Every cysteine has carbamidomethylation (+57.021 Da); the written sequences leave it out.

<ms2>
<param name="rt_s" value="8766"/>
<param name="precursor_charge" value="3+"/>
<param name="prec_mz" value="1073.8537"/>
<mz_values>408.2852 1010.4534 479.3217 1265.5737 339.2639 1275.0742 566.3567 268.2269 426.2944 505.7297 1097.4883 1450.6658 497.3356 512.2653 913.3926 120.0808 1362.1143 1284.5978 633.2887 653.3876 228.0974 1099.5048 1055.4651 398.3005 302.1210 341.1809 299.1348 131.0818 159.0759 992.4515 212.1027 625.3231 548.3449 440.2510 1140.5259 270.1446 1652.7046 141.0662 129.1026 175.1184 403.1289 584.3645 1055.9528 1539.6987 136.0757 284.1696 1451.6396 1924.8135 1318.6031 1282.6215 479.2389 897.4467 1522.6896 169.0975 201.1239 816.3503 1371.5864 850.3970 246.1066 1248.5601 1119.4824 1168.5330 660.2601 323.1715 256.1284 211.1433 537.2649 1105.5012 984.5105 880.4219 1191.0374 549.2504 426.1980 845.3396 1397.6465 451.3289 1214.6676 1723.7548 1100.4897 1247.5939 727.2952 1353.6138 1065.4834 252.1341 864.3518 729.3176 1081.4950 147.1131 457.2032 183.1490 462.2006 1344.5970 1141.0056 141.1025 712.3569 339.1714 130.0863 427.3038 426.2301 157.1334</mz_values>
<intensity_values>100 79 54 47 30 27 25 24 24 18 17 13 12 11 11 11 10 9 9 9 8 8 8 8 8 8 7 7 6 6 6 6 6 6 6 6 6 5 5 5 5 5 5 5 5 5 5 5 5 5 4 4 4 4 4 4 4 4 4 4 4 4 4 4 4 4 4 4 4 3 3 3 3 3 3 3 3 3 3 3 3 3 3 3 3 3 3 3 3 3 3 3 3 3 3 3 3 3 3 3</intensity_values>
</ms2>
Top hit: [+210.1984]-GASASSPATAVNASNASDGQPASPPSGCPMHK
P(correct): 90%
Not ruled out: none close
Modified residues: myristoylation on the N-terminus
Error: +1.8 ppm
Matched intensity: 77%
Source protein: Holocytochrome c-type synthase (Hccs, P53702)
Neutral mass: 3218.539 Da
Fragment ions: [(408.2852, "b3-H2O"), (1010.4534, "y9"), (479.3217, "b4-H2O"), (1265.5737, "y12"), (339.2639, "b2"), (1275.0742, "y26²⁺"), (566.3567, "b5-H2O"), (268.2269, "b1"), (426.2944, "b3"), (505.7297, "y9²⁺"), (1097.4883, "y10"), (1450.6658, "y14"), (497.3356, "b4"), (512.2653, "y4"), (913.3926, "y8"), (1362.1143, "y28²⁺"), (633.2887, "y12²⁺"), (653.3876, "b6-H2O"), (228.0974, "SAS-H2O internal"), (1055.4651, "y21²⁺"), (398.3005, "a3"), (341.1809, "PATA internal"), (131.0818, "AS-CO internal"), (159.0759, "AS internal"), (992.4515, "y9-H2O"), (440.2510, "PATAV internal"), (1140.5259, "y23²⁺"), (270.1446, "PAT internal"), (1652.7046, "y16"), (141.0662, "AS-H2O internal"), (129.1026, "y1-H2O"), (584.3645, "b5"), (284.1696, "y2"), (1924.8135, "y19"), (1318.6031, "y27²⁺"), (169.0975, "PA internal"), (816.3503, "y7"), (246.1066, "SAS internal"), (1248.5601, "y12-NH3"), (1168.5330, "y11"), (256.1284, "SPA internal"), (537.2649, "PASPPS internal"), (1191.0374, "y24²⁺"), (549.2504, "y10²⁺"), (1397.6465, "y29²⁺"), (1723.7548, "y17"), (1353.6138, "y28-NH3²⁺"), (252.1341, "PAT-H2O internal"), (729.3176, "y6"), (147.1131, "y1"), (457.2032, "y8²⁺"), (141.1025, "PA-CO internal"), (130.0863, "y1-NH3")]

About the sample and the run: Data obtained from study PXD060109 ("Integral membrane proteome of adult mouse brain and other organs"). organism=Mus musculus. Experimental condition: genotype: wild type; material: heart; extract: integral membrane fraction (carbonate-extracted); time: adult. Digestion was done with trypsin.